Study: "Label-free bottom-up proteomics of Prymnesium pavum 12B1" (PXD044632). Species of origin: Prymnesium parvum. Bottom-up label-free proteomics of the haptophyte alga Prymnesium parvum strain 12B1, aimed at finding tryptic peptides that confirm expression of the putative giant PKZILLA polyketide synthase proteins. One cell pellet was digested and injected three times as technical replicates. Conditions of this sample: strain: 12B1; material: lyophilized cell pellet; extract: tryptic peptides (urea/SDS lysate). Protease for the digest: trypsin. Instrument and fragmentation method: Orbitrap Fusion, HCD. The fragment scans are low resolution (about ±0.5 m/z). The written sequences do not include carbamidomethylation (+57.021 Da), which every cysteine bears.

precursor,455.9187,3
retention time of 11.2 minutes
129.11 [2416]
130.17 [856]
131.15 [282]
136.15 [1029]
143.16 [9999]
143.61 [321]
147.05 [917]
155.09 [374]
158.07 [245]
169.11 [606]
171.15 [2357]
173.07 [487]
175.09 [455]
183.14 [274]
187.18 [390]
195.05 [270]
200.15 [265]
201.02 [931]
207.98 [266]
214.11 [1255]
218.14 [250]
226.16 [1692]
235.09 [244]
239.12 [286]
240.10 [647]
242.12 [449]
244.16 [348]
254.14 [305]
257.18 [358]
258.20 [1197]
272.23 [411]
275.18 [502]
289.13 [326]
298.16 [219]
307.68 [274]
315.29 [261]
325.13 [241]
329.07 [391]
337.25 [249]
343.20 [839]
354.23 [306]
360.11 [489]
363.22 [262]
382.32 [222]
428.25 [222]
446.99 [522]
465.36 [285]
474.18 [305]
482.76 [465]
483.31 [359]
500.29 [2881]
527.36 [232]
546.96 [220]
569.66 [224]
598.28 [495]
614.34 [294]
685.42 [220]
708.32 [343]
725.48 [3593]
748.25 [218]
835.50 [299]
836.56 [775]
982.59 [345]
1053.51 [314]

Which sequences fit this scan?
{"AVAAAEQPKPQQK": "very high, 99%"}

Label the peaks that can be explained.
129.11 is y1-H2O, 143.16 is a2, 147.05 is y1, 171.15 is b2, 214.11 is a3, 242.12 is b3, 258.20 is y2-NH3, 275.18 is y2, 363.22 is y6++, 500.29 is y4, 527.36 is y9++, 725.48 is y6, 982.59 is y8, 1053.51 is y9

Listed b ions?
b2 and b3.

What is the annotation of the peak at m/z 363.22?
m/z 363.22: y6++, the last 6 residues (PKPQQK), charge 2+.

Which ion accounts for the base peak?
m/z 143.16 is labelled a2, which refers to the first 2 residues (AV), charge 1+, minus CO.

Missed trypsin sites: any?
No missed cleavages.